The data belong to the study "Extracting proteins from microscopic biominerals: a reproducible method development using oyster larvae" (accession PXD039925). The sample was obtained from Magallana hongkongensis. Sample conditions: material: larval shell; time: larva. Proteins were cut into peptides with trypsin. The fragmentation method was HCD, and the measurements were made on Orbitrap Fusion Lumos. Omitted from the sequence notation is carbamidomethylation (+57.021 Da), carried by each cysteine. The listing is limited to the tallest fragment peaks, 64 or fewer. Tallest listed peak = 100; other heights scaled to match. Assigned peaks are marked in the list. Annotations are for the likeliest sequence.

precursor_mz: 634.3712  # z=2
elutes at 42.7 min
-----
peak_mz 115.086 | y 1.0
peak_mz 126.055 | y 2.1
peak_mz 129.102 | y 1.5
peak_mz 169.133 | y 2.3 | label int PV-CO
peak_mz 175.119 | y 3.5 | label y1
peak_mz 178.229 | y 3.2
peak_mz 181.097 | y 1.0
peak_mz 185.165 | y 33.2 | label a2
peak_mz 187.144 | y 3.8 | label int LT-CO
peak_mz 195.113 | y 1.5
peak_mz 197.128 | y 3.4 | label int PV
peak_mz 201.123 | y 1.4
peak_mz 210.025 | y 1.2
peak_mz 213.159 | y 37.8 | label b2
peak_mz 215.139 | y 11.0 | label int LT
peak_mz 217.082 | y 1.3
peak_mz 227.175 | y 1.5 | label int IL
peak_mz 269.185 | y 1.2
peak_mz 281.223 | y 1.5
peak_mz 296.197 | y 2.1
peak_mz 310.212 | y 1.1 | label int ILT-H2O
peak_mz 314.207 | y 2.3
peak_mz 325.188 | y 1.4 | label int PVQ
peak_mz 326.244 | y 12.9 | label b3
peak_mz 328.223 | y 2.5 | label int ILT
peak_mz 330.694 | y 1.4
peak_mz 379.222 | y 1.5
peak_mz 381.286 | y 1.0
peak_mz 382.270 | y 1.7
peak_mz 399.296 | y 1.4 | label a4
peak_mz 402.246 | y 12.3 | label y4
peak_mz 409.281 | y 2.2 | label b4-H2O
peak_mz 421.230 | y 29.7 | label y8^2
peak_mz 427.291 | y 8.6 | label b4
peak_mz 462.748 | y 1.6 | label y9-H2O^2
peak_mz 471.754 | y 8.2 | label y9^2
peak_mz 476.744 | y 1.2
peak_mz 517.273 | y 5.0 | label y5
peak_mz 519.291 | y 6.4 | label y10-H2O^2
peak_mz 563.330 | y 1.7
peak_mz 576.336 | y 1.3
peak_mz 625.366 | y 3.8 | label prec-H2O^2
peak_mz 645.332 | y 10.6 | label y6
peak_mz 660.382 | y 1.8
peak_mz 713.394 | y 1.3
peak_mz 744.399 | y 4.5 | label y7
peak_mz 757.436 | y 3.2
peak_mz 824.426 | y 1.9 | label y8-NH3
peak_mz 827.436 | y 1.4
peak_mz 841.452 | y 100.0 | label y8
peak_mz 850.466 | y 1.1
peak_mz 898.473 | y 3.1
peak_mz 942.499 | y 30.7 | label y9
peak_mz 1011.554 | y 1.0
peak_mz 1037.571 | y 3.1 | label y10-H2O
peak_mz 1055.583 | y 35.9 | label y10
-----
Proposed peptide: VILTPVQDGAVR, very strong
Modifications: none; Calculated mass: 1266.7296 Da; Precursor error: -1.4 ppm; Intensity explained: 90%; Observed mass: 1266.728 Da; Order taken from the database: V1-I2, G9-V11